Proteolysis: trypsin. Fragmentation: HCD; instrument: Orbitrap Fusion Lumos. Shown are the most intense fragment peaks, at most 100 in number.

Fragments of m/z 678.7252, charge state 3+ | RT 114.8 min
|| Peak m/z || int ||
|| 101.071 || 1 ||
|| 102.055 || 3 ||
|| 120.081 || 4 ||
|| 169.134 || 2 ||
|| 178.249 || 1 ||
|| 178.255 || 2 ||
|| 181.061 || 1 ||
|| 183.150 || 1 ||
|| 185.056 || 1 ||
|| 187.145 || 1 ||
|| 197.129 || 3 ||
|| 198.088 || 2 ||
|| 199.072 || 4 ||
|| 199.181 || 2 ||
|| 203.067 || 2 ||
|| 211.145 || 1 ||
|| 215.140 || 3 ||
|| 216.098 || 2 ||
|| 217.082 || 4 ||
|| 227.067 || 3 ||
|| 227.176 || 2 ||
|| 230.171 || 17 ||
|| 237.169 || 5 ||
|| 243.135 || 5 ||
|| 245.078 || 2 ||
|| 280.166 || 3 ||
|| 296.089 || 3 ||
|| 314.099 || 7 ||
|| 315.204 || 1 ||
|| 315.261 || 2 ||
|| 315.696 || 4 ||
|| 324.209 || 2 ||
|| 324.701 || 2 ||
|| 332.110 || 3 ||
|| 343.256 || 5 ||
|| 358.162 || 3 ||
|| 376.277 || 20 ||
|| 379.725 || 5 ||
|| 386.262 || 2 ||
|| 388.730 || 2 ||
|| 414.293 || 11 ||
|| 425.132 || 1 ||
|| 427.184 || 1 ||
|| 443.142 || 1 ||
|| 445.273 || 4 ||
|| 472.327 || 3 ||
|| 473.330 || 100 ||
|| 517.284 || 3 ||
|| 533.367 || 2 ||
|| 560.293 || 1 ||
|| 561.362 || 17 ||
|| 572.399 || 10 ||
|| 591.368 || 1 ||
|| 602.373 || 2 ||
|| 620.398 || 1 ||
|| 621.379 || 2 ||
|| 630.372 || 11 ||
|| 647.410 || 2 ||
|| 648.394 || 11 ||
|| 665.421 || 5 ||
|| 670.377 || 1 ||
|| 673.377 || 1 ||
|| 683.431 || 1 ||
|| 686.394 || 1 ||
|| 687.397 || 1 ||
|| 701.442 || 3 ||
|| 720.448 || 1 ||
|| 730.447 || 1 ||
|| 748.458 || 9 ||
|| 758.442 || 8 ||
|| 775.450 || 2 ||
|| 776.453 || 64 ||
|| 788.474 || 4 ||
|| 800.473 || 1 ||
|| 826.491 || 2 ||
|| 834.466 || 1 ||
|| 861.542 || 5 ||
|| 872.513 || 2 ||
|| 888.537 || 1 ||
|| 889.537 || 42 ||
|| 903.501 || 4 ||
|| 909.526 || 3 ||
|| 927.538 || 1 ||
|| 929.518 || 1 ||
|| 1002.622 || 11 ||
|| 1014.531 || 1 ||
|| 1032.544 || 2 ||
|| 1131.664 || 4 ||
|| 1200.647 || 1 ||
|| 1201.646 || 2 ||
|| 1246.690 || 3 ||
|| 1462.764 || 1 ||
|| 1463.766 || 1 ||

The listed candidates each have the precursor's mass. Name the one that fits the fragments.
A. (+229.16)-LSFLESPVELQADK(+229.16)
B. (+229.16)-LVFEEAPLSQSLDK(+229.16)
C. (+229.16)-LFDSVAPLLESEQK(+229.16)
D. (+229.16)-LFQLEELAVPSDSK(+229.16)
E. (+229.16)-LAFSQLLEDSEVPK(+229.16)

E, which is (+229.16)-LAFSQLLEDSEVPK(+229.16).

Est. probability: 99%
Annotation: 101.071 imm(Q); 102.055 imm(E); 120.081 imm(F); 169.134 int. VP-28; 185.056 int. DS-18; 197.129 int. VP; 198.088 int. SQ-18; 199.072 int. SE-18; 199.181 int. LL-28; 203.067 int. DS; 215.140 int. LE-28; 216.098 int. SQ; 217.082 int. SE; 227.067 int. ED-18; 227.176 int. LL; 230.171 cleaved tag; 237.169 y2^2; 243.135 int. LE; 245.078 int. ED; 314.099 int. EDS-18; 315.261 a1; 332.110 int. EDS; 343.256 b1; 358.162 int. LED; 376.277 y1; 414.293 b2; 473.330 y2; 533.367 a3; 561.362 b3; 572.399 y3; 620.398 a4; 648.394 b4; 683.431 y4-18; 701.442 y4; 748.458 a5; 758.442 b5-18; 776.453 b5; 788.474 y5; 861.542 a6; 872.513 b6-17; 889.537 b6; 903.501 y6; 1002.622 b7; 1014.531 y7-18; 1032.544 y7; 1131.664 b8; 1246.690 b9; 1462.764 b11; 1463.766 b11+i